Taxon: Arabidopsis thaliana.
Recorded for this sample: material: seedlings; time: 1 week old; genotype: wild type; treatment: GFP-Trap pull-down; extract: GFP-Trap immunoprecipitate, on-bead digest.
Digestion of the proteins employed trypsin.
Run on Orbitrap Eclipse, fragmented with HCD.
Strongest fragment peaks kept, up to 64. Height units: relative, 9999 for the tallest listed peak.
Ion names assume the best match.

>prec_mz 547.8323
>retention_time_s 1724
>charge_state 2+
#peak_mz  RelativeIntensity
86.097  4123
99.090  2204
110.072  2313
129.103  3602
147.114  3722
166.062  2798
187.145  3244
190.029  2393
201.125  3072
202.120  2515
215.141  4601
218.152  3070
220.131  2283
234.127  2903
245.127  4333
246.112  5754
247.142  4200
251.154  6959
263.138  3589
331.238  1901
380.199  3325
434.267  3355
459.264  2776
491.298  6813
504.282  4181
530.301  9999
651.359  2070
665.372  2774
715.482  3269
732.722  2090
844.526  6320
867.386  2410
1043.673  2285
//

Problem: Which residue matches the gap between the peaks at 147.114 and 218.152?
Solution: The gap comes to 71.038. The residue that fits is alanine (A), residue mass 71.037.

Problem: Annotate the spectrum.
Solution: y1 +K 147.114, y2 +A 218.152, y3 +I 331.238, y7 715.482, y8 +E 844.526, y9++ +H 491.298, b2 +LH 251.154, b3 +E 380.199, b6 +TAL 665.372, y1-H2O 129.103, y2-NH3 201.125, imm. L/I 86.097, imm. H 110.072

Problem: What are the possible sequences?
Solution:
* LHETALVIAK (firm, 99%)

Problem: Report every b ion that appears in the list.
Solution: b2, b3 and b6.